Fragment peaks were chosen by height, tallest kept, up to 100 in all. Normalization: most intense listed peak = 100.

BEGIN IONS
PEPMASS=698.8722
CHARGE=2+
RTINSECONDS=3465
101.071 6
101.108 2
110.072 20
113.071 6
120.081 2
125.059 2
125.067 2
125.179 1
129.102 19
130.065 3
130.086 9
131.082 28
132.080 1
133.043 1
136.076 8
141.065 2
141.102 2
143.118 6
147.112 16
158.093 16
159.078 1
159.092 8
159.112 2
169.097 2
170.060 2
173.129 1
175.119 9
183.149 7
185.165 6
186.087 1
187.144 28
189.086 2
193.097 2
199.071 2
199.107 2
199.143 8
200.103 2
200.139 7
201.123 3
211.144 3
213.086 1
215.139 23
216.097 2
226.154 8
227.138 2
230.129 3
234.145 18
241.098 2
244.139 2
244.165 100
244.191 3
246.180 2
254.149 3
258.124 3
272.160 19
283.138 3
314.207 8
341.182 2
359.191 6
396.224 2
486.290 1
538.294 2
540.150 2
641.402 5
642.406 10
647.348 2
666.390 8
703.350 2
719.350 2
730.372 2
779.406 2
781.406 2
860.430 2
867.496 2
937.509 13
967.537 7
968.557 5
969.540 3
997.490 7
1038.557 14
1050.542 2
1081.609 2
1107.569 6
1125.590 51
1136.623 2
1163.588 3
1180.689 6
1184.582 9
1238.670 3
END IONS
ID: [Carbamidomethyl]-TLSTGVDRYISK
Match probability: 85%
Formula: C60H101N17O21; Mass error: -4.3 ppm; Explained intensity: 52%; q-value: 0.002; Observed mass: 1395.730 Da
Peak annotations:
immonium K	101.108
y1-H2O	129.102
y1-NH3	130.086
a1	131.082
immonium Y	136.076
y1	147.112
b1	159.078
LS-CO internal	173.129
ST internal	189.086
LS internal	201.123
y2	234.145
a2	244.165
b2-H2O	254.149
b2	272.160
b3-H2O	341.182
b3	359.191
y5	666.390
y8	937.509
y9	1038.557
y10-H2O	1107.569
y10	1125.590
y11	1238.670

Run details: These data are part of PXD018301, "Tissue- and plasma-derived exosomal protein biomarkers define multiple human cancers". Species listed for the study: Homo sapiens and Mus musculus. Recorded for this sample: strain: Pan02 (pancreatic cancer cell line); material: exosomes from cell culture supernatant; extract: sequential ultracentrifugation, tryptic digest. The proteins had been digested by trypsin. Fragmentation by HCD.